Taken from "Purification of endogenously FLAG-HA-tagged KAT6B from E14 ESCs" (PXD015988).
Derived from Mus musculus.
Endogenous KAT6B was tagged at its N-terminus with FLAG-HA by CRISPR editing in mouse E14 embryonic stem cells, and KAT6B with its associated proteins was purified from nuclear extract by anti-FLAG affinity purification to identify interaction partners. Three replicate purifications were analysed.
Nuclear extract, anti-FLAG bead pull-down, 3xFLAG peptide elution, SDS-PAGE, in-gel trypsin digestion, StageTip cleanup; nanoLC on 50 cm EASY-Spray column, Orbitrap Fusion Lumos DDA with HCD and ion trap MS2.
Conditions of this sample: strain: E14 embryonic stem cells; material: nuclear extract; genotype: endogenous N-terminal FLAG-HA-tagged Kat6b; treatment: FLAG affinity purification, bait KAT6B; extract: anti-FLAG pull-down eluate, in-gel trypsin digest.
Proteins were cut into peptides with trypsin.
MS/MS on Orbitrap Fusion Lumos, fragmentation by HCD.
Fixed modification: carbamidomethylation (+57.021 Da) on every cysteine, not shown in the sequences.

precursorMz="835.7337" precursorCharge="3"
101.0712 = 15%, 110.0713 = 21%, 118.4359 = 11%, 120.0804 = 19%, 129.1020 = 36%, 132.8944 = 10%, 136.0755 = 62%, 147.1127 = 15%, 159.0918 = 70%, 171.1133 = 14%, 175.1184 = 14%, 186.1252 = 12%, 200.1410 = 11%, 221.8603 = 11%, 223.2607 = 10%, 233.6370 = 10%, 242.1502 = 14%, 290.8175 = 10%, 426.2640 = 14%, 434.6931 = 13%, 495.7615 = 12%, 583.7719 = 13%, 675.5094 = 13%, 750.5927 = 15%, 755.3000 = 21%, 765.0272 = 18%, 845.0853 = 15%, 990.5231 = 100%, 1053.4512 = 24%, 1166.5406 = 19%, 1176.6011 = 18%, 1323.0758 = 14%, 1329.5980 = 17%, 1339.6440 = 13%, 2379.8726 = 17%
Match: HSESNAELGQLYWPNTSTLTTR
Certainty: 90%
Alternative assignments: none
Monoisotopic mass: 2504.1932 Da
Matched intensity: 64%
Protein match: Chromodomain-helicase-DNA-binding protein 7 (Chd7, A2AJK6)
Position in protein: 1881-1902
Protein's organism: Mus musculus
Residues whose order the peaks leave open: H1-E7, G9-Q10, P14-T21
Peaks accounted for:
  101.07 imm. Q
  110.07 imm. H
  136.08 imm. Y
  159.09 imm. W
  171.11 internal LG
  175.12 y1
  242.15 internal QL
  434.69 b8^2
  495.76 y9^2
  583.77 b11^2
  755.30 b7
  990.52 y9
  1053.45 b10
  1166.54 b11
  1176.60 y10
  1329.60 b12
  1339.64 y11